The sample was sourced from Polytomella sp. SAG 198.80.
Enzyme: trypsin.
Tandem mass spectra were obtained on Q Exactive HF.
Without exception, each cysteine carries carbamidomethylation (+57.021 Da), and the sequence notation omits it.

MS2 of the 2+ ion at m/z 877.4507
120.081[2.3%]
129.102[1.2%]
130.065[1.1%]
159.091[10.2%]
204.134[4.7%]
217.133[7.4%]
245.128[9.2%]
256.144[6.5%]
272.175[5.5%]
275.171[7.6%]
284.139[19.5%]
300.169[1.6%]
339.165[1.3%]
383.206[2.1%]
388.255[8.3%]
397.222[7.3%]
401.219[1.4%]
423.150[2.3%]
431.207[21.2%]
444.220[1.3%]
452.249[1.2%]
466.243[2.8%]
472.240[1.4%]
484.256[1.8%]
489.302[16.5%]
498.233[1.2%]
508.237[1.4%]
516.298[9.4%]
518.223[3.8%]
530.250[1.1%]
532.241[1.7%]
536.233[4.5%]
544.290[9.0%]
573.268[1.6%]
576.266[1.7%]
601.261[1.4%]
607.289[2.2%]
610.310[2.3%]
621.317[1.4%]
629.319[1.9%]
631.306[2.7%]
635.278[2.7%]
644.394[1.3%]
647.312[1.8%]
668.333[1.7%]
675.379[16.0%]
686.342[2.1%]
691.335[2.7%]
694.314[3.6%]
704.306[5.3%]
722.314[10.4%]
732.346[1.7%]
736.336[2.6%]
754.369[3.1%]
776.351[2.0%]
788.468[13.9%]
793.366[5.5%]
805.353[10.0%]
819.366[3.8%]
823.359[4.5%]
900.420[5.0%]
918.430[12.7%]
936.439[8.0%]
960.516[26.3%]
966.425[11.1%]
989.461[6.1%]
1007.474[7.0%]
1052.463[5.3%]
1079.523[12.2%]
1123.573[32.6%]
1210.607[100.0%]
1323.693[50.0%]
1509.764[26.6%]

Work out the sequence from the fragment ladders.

Precursor m/z 877.4507, charge 2+, neutral mass 1752.887 Da.

y series, read from the C-terminus, starting from water plus a proton (19.018):
y2 204.134: +185.116 = maybe G + K; order not shown
y3 275.171: +71.037 = A
y4 388.255: +113.084 = L/I
y5 489.302: +101.047 = T
y6 675.379: +186.077 = W
y7 788.468: +113.089 = L/I
y9 960.516: +172.048 = maybe D + G; order not shown
y10 1123.573: +163.057 = Y
y11 1210.607: +87.034 = S
y12 1323.693: +113.086 = L/I
y13 1509.764: +186.071 = W
What is left from the last y ion to MH+: 244.13 = maybe F + P, or L/I + M; order not shown

Take a proton (1.007) as the start and read the b series from the N-terminus:
b2 245.128: +244.121 = maybe F + P, or L/I + M; order not shown
b3 431.207: +186.079 = W
b4 544.290: +113.083 = L/I
b 966.425: +422.135 = a stretch that the mass alone does not identify
b 1079.523: +113.098 = L/I

Reading, N- to C-terminus: {244.121}WLSY{172.048}LWTLA{185.116} (unresolved stretches are given as masses). Read L as L or I.

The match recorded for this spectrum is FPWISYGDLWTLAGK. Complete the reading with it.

FP accounts for the 244.121 gap (calc. 244.121).
GD accounts for the 172.048 gap (calc. 172.048).
GK accounts for the 185.116 gap (calc. 185.116).
Total: 1752.888 Da calculated, 1752.887 Da from the precursor.

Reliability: near certain
Ion assignments: 120.081 Imm-F | 129.102 y_1-18 | 159.091 Imm-W | 204.134 y_2 | 217.133 a_2 | 245.128 b_2 | 256.144 internal-PW-28 | 272.175 internal-WI-28 | 275.171 y_3 | 284.139 internal-PW | 300.169 internal-WI | 383.206 internal-LWT-18 | 388.255 y_4 | 397.222 internal-PWI | 401.219 internal-LWT | 423.150 internal-SYGD | 431.207 b_3 | 452.249 y_8^2 | 484.256 internal-PWIS | 489.302 y_5 | 516.298 a_4 | 544.290 b_4 | 675.379 y_6 | 788.468 y_7 | 960.516 y_9 | 966.425 b_8 | 1079.523 b_9 | 1123.573 y_10 | 1210.607 y_11 | 1323.693 y_12 | 1509.764 y_13